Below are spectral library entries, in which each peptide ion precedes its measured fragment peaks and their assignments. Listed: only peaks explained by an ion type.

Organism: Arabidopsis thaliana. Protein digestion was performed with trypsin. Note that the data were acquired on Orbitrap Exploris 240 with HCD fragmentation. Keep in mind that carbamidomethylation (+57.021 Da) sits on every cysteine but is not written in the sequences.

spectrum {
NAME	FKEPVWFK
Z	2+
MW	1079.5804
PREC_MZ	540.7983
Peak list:
129.103   100 <y1-H2O>
120.081   31 <immonium F>
147.113   12 <y1>
276.172   10 <b2>
159.092   9 <immonium W>
294.182   7 <y2>
130.087   6 <y1-NH3>
405.214   6 <b3>
676.384   6 <y5>
480.261   5 <y3>
383.208   3 <PVW internal>
259.143   2 <b2-NH3>
805.431   2 <y6>
787.421   1 <b6>
387.201   1 <b3-H2O>
}
Conf.: confident